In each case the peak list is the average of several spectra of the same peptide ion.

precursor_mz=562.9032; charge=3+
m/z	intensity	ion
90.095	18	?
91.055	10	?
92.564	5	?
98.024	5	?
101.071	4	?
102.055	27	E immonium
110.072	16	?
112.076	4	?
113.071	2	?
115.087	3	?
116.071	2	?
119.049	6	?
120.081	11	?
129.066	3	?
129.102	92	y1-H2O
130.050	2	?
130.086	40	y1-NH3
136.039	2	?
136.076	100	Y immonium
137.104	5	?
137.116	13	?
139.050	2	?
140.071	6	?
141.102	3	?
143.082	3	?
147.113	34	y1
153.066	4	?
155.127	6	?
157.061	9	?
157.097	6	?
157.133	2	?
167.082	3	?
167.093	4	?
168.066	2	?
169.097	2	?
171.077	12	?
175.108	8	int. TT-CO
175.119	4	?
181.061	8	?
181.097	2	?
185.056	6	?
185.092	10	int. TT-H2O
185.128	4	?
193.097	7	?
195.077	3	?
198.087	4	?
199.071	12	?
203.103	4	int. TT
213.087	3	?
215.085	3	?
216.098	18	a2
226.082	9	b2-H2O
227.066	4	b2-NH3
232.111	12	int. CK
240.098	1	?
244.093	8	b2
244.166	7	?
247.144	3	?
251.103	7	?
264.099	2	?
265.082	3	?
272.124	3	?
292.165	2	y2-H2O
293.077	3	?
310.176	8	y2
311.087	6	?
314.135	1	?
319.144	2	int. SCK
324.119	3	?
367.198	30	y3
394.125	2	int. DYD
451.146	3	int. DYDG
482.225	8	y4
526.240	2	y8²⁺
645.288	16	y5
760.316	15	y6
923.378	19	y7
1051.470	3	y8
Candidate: NETTSCKYDYDGYK - almost certain, 99%
Mods: none; Cleavages seen: 9 of 13; Protein: Metal-binding protein ZinT (zinT, P76344)

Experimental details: Source species: Escherichia coli. MS2 fragmentation method: HCD.